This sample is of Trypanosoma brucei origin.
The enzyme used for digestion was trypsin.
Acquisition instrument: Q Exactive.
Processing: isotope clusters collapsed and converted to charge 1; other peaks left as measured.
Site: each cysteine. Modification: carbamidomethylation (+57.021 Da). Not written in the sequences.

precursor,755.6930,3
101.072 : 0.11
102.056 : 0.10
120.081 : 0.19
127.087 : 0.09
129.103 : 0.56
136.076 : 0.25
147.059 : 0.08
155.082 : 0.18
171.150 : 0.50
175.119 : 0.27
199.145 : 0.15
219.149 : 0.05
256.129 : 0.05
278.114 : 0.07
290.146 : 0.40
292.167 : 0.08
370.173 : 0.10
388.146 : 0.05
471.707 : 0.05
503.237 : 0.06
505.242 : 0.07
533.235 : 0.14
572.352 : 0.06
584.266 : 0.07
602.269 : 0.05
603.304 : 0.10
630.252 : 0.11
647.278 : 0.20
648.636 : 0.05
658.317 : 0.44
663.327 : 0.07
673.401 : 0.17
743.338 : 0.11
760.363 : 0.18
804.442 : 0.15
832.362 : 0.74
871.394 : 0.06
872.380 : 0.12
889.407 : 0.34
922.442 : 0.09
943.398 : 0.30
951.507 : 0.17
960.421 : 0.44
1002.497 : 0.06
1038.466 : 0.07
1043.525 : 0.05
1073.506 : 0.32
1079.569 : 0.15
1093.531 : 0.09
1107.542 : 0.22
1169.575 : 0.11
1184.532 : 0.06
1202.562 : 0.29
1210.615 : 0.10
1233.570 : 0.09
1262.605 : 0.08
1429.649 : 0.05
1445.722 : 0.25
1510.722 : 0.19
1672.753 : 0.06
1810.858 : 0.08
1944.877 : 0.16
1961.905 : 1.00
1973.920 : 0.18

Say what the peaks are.
* 101.072 = imm. Q
* 102.056 = imm. E
* 120.081 = imm. F
* 136.076 = imm. Y
* 175.119 = y1
* 292.167 = b2
* 572.352 = y5
* 673.401 = y6
* 804.442 = y7
* 951.507 = y8
* 1038.466 = b8-17
* 1079.569 = y9
* 1210.615 = y10
* 1810.858 = y15
* 1973.920 = y16

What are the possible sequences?
YKYNEDNKMQFMTANLVR - very likely